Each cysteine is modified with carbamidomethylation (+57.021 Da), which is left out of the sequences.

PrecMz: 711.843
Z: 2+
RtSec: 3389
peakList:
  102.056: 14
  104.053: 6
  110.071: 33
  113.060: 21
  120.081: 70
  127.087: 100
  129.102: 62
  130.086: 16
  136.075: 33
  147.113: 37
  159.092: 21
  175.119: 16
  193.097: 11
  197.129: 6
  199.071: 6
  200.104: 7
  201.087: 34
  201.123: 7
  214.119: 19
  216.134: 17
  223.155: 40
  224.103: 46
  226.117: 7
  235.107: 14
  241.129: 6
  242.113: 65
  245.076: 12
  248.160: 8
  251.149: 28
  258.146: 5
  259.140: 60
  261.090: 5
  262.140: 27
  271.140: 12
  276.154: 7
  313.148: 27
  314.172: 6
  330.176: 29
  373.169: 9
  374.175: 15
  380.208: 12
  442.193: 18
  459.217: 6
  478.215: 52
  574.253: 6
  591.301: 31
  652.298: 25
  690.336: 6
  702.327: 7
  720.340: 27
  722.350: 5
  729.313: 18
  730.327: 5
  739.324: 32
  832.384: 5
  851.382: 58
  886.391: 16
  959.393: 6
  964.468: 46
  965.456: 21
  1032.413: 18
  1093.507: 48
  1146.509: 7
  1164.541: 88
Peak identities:
* 147.11 = y1 +K
* 262.14 = y2 +D
* 478.22 = y4 +SE
* 591.30 = y5 +I
* 720.34 = y6 +E
* 851.38 = y7 +M
* 964.47 = y8 +L
* 1093.51 = y9 +E
* 1164.54 = y10 +A
* 259.14 = b2 +(carb)-SK
* 330.18 = b3 +A
* 459.22 = b4 +E
* 832.38 = b7 +LME
* 129.10 = y1-H2O
* 130.09 = y1-NH3
* 373.17 = y3-H2O
* 702.33 = y6-H2O
* 241.13 = b2-H2O
* 242.11 = b2-NH3
* 313.15 = b3-NH3
* 442.19 = b4-NH3
* 201.09 = int(AE)
* 201.12 = int(IS)
* 245.08 = int(ED)
* 261.09 = int(ME)
* 314.17 = int(AEL)
* 374.18 = int(ELM)
* 102.06 = immonium E
* 104.05 = immonium M
Potential peptides:
1) (carb)-SKAELMEISEDK 0.99
PTMs: carbamylation on the N-terminus
Chemical formula: C58H99N15O24S
Calculated mass: 1421.6708 Da
Bond coverage: 9 of 11
Organism: Homo sapiens
Stretches of unproven order: S1-K2, S9-E10

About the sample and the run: Taxonomy: Homo sapiens. Digestion enzyme: trypsin. Dissociation method: HCD.